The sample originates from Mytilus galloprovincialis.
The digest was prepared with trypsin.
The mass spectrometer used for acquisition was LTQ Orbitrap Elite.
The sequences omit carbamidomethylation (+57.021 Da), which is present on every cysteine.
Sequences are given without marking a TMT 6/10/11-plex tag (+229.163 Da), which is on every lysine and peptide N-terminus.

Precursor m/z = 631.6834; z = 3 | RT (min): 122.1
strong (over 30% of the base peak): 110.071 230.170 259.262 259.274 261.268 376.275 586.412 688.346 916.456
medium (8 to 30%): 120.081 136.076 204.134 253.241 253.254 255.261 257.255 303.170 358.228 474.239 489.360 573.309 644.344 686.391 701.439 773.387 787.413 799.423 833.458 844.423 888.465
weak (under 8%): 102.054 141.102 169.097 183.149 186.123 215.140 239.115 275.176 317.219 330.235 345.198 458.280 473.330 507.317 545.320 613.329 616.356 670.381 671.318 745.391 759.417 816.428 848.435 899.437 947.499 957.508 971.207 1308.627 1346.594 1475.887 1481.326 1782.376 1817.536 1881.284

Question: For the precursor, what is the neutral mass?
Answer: 1892.028 Da, calculated as (m/z − 1.00728) × 3.

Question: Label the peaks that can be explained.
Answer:
y1	376.275
y2	489.360
y3	586.412
y4	701.439
b1	358.228
b4	688.346
b5	787.413
b6	916.456
b4-17	671.318
b6-17	899.437
a1	330.235
a3	545.320
a5	759.417
a6	888.465
immonium E	102.054
immonium Y	136.076
cleaved tag	230.170

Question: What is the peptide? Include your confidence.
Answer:
#1 QSQDVEIYDPIK, probability 99%
Probably co-isolated: DLGEEALHEYMK (3+, m/z 631.66): b2 458.280, y2 507.317, b4 644.344, y3 670.381, b5 773.387, y4 799.423, b6 844.423, b7 957.508